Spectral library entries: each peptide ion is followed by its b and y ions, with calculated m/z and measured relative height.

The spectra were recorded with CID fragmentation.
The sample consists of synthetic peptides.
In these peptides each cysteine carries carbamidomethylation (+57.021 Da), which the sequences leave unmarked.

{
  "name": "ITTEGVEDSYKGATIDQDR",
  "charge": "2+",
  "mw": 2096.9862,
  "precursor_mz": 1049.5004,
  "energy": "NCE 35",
  "mz_values": [316.187,418.204,445.229,502.251,502.262,533.231,601.319,612.293,627.310,646.315,676.322,684.823,730.362,747.363,749.344,783.388,798.879,818.400,827.389,840.902,845.389,875.422,891.911,932.421,942.435,962.445,992.958,1003.517,1095.484,1166.580,1223.579,1253.612,1280.600,1351.638,1368.639,1452.685,1497.682,1565.769,1596.750,1653.771,1680.796,1782.814,1808.855,1883.862,1923.882],
  "intensity_values": [1,35,2,2,2,12,5,1,2,8,1,2,4,26,5,1,4,19,30,1,12,100,12,3,41,2,16,41,6,17,5,71,5,14,30,3,29,6,4,10,28,1,1,2,11],
  "annotation": ["b3","y3","b4","b5","y9++","y4","b6","b11++","y11++","y5","b13++","y12++","b7","y6","y13++","b15++","y14++","y7","y15++","b16++","b8","y8","y16++","b9","y17++","b18++","y18++","y9","b10","y10","b11","y11","b12","b13","y12","b14","y13","b15","y14","y15","b16","y16","b17","y17","b18"]
}

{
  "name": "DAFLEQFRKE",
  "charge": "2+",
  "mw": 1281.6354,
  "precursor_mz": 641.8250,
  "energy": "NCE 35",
  "mz_values": [187.071,276.155,334.140,354.195,418.717,432.257,447.224,475.259,504.251,548.793,568.298,576.266,579.325,584.311,704.325,707.383,836.426,851.393,949.510,1007.495,1096.579,1135.589,1167.616],
  "intensity_values": [2,7,41,1,7,25,9,38,1,88,3,11,32,100,3,58,89,4,43,22,6,4,1],
  "annotation": ["b2","y2","b3","y5++","y6++","y3","b4","y7++","b8++","y8++","b9++","b5","y4","y9++","b6","y5","y6","b7","y7","b8","y8","b9","y9"]
}

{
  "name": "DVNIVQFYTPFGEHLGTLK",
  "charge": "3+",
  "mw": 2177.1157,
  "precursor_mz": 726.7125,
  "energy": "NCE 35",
  "mz_values": [215.103,260.197,266.179,329.146,334.708,361.245,399.229,418.266,427.740,442.230,501.274,531.350,541.298,549.801,600.325,668.409,669.357,681.856,755.390,797.452,816.425,819.420,824.394,854.473,868.954,909.446,925.496,979.488,982.517,1001.541,1016.512,1032.052,1080.536,1098.594,1177.589,1199.642,1324.657,1362.705,1381.679,1509.774,1510.721,1637.832],
  "intensity_values": [1,1,1,9,1,1,1,1,1,11,1,1,7,3,7,1,2,4,7,1,3,37,1,1,100,1,13,1,46,1,1,1,1,2,1,1,1,1,1,1,1,1],
  "annotation": ["b2","y2","y5++","b3","y6++","y3","y7++","y4","y8++","b4","y9++","y5","b5","y10++","y11++","y6","b6","y12++","y13++","y7","b7","y14++","b14++","y8","y15++","b16++","y16++","b8","y17++","y9","b18++","y18++","b9","y10","b10","y11","b11","y12","b12","y13","b13","y14"]
}

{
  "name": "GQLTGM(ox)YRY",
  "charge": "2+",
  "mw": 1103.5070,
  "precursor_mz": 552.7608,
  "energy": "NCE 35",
  "mz_values": [182.081,186.087,299.171,338.182,353.155,400.219,403.679,457.241,460.221,462.224,501.246,524.250,604.276,648.281,705.302,767.339,806.350,919.434,923.440,1047.493],
  "intensity_values": [27,28,24,18,5,13,4,4,33,100,9,93,4,6,35,7,59,39,23,1],
  "annotation": ["y1","b2","b3","y2","y5++","b4","y6++","b5","y7++","b8++","y3","y8++","b6","y4","y5","b7","y6","y7","b8","y8"]
}

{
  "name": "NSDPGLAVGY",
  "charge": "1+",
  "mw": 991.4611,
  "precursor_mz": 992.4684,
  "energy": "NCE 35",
  "mz_values": [317.109,338.171,409.208,414.162,471.183,522.292,579.314,584.267,655.305,676.366,754.373,791.393,811.394,878.425],
  "intensity_values": [1,1,1,1,1,1,1,13,30,48,100,6,20,1],
  "annotation": ["b3","y3","y4","b4","b5","y5","y6","b6","b7","y7","b8","y8","b9","y9"]
}

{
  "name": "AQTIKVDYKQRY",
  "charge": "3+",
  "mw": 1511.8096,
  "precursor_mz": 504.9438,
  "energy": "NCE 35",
  "mz_values": [169.595,182.081,200.103,233.624,271.668,297.672,301.151,321.203,338.182,378.716,379.203,414.235,436.717,466.241,486.251,524.295,542.330,550.298,588.325,594.336,606.840,641.398,657.364,666.375,721.394,756.425,757.399,872.426,919.488,971.495,1047.583,1099.589],
  "intensity_values": [1,1,4,1,1,3,1,1,1,1,100,1,1,14,1,1,1,7,1,3,8,1,66,1,3,30,12,1,1,1,1,1],
  "annotation": ["y2++","y1","b2","y3++","b5++","y4++","b3","b6++","y2","b7++","y5++","b4","y6++","y3","y7++","b9++","b5","y8++","b10++","y4","y9++","b6","y10++","b11++","y11++","b7","y5","y6","b8","y7","b9","y8"]
}

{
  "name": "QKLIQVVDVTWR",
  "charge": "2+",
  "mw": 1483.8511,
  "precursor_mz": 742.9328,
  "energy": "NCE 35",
  "mz_values": [257.161,361.198,370.245,388.208,405.266,462.246,483.329,512.313,558.314,561.314,611.388,676.341,678.904,710.456,775.410,809.524,874.478,924.551,1002.537,1023.620,1115.621,1124.667,1228.705,1310.747,1356.800],
  "intensity_values": [1,3,16,1,2,12,11,5,7,24,16,22,27,100,31,3,19,12,34,6,21,3,21,3,2],
  "annotation": ["b2","y2","b3","y6++","b7++","y3","b4","b9++","y9++","y4","b5","y5","y11++","b6","y6","b7","y7","b8","y8","b9","y9","b10","y10","b11","y11"]
}